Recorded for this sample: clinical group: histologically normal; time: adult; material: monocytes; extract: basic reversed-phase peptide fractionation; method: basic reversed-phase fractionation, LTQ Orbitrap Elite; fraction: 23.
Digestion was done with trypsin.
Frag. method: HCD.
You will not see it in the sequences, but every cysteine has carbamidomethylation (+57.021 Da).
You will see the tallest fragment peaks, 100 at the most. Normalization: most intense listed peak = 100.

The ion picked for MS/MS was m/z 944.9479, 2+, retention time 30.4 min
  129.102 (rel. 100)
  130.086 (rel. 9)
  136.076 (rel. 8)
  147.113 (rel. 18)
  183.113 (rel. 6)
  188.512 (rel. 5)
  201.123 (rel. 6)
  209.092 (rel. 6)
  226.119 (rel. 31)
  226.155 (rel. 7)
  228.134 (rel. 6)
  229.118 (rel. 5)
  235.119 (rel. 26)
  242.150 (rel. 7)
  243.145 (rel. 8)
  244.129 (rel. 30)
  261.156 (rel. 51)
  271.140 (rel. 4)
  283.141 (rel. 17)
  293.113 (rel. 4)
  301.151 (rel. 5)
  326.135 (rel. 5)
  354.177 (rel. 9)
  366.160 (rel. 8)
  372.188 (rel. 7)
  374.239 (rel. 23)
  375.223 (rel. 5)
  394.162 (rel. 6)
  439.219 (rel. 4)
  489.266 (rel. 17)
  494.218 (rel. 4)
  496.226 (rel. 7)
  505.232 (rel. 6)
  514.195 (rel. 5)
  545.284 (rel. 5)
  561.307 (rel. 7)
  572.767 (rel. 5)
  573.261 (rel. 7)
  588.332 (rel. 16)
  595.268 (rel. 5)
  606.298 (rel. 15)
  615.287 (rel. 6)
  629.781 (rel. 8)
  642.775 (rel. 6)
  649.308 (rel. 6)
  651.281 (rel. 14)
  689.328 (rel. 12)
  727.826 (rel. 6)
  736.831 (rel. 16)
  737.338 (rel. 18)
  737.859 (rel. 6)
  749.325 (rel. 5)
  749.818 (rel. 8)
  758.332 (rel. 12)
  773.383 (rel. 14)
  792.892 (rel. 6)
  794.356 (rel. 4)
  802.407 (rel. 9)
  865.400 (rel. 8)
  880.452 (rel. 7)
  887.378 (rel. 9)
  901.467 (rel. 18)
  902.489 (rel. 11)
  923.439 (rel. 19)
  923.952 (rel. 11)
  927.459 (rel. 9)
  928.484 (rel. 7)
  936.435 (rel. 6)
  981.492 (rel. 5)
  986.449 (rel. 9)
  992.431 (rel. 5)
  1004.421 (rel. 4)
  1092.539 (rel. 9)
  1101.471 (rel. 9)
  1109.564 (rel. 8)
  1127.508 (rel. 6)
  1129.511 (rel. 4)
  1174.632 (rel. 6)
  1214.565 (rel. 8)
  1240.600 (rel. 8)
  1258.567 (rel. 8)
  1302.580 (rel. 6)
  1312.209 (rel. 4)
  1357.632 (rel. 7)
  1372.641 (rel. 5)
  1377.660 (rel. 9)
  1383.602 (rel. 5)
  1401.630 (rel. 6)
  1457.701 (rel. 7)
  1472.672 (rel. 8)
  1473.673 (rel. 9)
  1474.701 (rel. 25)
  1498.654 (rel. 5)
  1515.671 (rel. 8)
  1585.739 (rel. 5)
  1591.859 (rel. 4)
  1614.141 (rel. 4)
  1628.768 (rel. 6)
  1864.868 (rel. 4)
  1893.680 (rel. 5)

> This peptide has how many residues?
Its length is 16 residues.

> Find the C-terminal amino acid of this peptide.
Lysine, symbol K.

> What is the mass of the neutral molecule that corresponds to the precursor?
By the relation M = (m/z − 1.00728) × 2, M is 1887.881 Da.

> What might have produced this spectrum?
[Carbamyl]-AGDKPHMQTYEVDLNK (confidence 99%)

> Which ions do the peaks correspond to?
y1+ 147.113
y2+ 261.156
y3+ 374.239
y4+ 489.266
y5+ 588.332
y7+ 880.452
y8+ 981.492
y9+ 1109.564
y10+ 1240.600
y11+ 1377.660
y11++ 689.328
y12+ 1474.701
y12++ 737.859
b6+ 649.308
b9++ 505.232
b11++ 651.281
b13+ 1515.671
b13++ 758.332
b14+ 1628.768
y1-H2O+ 129.102
y1-NH3+ 130.086
y2-H2O+ 243.145
y2-NH3+ 244.129
y9-NH3+ 1092.539
y12-NH3+ 1457.701
y13-NH3+ 1585.739
y13-H2O++ 792.892
b9-NH3+ 992.431
b9-H2O++ 496.226
b11-NH3++ 642.775
b12-NH3+ 1383.602
b13-NH3+ 1498.654
b13-H2O++ 749.325
b13-NH3++ 749.818
precursor-NH3++ 936.435
int. GDK 301.151
int. PHM 366.160
int. TYE 394.162
int. PHMQ 494.218
int. PHMQT 595.268
imm(Y) 136.076

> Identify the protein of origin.
Succinate dehydrogenase [ubiquinone] iron-sulfur subunit, mitochondrial (SDHB, P21912), residues 52 to 67.

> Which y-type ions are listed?
y1, y2, y3, y4, y5, y7, y8, y9, y10, y11 and y12.